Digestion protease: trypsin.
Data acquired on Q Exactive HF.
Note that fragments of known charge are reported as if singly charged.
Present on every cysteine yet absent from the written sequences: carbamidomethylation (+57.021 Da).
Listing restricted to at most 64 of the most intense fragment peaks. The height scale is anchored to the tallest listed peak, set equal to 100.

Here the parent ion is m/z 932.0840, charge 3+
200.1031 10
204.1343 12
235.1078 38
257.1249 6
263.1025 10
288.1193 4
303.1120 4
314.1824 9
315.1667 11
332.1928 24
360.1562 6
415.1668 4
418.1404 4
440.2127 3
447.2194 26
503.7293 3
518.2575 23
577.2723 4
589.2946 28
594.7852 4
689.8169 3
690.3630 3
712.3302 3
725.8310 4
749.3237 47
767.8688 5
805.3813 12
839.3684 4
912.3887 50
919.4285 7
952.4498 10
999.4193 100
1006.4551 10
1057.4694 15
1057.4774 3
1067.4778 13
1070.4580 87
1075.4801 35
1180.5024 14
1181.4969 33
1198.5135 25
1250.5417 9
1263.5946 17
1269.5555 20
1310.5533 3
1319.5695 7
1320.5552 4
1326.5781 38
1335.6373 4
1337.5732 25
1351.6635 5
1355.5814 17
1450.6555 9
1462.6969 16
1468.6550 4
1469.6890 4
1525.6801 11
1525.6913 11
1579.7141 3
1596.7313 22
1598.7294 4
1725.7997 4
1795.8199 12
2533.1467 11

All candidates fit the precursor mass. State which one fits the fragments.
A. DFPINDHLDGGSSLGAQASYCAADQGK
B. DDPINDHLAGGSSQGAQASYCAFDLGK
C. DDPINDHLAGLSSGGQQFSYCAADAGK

A fits best. Matched b and y ion counts: 21 for A, 1 for B and 2 for C.

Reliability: 99%
Fragment ions: 204.1343 -> y2 | 332.1928 -> y3 | 447.2194 -> y4 | 518.2575 -> y5 | 589.2946 -> y6 | 749.3237 -> y7 | 912.3887 -> y8 | 999.4193 -> y9 | 1070.4580 -> y10 | 1198.5135 -> y11 | 1269.5555 -> y12 | 1326.5781 -> y13 | 263.1025 -> b2 | 360.1562 -> b3 | 839.3684 -> b7 | 952.4498 -> b8 | 1067.4778 -> b9 | 1355.5814 -> b13 | 1525.6913 -> b15 | 1596.7313 -> b16 | 1795.8199 -> b18 | 314.1824 -> y3-H2O | 315.1667 -> y3-NH3 | 1180.5024 -> y11-H2O | 1181.4969 -> y11-NH3 | 1250.5417 -> b12-H2O | 1337.5732 -> b13-H2O | 1450.6555 -> b14-H2O | 725.8310 -> b14-H2O^2 | 1579.7141 -> b16-NH3 | 235.1078 -> a2 | 200.1031 -> int AQ | 257.1249 -> int GAQ | 303.1120 -> int CAA | 418.1404 -> int CAAD | 440.2127 -> int PIND | 577.2723 -> int PINDH